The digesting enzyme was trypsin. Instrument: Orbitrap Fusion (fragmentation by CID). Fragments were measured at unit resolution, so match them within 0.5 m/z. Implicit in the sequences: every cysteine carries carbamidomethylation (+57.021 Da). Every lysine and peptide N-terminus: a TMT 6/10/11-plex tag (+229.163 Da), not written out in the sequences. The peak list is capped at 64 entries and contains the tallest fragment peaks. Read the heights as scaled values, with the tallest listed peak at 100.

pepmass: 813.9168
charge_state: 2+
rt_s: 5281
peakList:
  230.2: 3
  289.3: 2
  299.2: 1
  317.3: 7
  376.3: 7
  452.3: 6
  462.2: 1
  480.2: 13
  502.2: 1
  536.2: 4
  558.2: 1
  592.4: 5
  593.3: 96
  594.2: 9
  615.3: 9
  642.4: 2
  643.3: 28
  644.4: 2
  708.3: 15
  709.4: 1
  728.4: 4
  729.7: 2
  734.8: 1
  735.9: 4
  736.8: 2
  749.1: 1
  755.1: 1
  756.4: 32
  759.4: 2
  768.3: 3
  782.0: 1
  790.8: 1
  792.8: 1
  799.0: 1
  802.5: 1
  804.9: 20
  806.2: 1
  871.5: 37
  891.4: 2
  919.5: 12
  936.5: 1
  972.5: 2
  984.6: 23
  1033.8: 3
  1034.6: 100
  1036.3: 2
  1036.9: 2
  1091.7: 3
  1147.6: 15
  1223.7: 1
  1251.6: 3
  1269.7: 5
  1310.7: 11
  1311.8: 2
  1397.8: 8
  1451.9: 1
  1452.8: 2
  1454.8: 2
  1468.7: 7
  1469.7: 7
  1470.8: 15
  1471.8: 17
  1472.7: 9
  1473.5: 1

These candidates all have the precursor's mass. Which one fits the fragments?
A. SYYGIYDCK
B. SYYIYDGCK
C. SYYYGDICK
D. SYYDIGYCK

SYYIYDGCK (B). Matched b and y ions per candidate: 10 for A, 16 for B, 11 for C and 12 for D.

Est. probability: 0.99
Ions assigned:
mz,ion
289.3,a1
317.3,b1
376.3,y1
452.3,a2
480.2,b2
536.2,y2
593.3,y3
594.2,y3 iso1
615.3,a3
643.3,b3
644.4,b3 iso1
708.3,y4
709.4,y4 iso1
728.4,a4
756.4,b4
804.9,parent-H2O^2
871.5,y5
919.5,b5
984.6,y6
1034.6,b6
1091.7,b7
1147.6,y7
1251.6,b8
1310.7,y8
1311.8,y8 iso1